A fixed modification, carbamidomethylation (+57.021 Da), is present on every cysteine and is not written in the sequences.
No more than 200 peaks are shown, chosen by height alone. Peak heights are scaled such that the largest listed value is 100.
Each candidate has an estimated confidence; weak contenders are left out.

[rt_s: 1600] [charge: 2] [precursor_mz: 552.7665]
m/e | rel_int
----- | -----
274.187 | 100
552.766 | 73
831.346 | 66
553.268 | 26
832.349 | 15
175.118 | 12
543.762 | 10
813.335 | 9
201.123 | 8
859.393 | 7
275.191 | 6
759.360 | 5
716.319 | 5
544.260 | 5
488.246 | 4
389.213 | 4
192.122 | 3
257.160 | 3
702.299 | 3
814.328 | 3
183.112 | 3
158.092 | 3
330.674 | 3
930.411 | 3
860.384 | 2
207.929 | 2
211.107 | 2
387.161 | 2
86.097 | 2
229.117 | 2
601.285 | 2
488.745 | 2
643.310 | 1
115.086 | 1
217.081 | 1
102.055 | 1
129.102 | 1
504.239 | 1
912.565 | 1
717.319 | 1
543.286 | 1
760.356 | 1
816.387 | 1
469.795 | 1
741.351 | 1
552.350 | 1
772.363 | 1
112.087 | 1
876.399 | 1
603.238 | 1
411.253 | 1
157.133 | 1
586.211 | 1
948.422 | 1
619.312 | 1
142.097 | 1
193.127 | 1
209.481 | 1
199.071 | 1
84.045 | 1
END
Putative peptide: EVSERDDVR
Probability: 99%
Monoisotopic mass: 1103.5207 Da | Mass error: -2.1 ppm | Explained intensity: 91% | Bonds covered: 7 of 8 | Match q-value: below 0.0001 | From protein: enoyl-CoA hydratase (RAM_08195, A0A9R0NT39) | Location: 40-48 | Species: Amycolatopsis mediterranei | Neutral mass: 1103.518 Da | Residues whose order the peaks leave open: S3-E4
Ion assignments:
- y1, 175.118
- y2, 274.187
- y3, 389.213
- y4, 504.239
- y5^2, 330.674
- y8^2, 488.246
- b2, 229.117
- b6, 716.319
- b7, 831.346
- b8, 930.411
- y1-NH3, 158.092
- y2-NH3, 257.160
- y5-NH3, 643.310
- y6-NH3, 772.363
- y7-NH3, 859.393
- b2-H2O, 211.107
- b7-H2O, 813.335
- a1, 102.055
- a2, 201.123
- prec-H2O^2, 543.762
- prec^2, 552.766
- internal SE-H2O, 199.071
- internal SE, 217.081
- internal RDD, 387.161
- imm E-H2O, 84.045
- imm R-NH3, 112.087
- y2 13C, 275.191
- y8^2 13C, 488.745
- prec-H2O^2 13C, 544.260
- prec^2 13C, 553.268
- b6 13C, 717.319
- b7 13C, 832.349

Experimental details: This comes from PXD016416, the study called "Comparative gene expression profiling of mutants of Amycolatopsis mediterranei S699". The sample originates from Amycolatopsis mediterranei S699. Recorded for this sample: material: cells. The enzyme used for digestion was trypsin. Spectra were acquired on Q Exactive.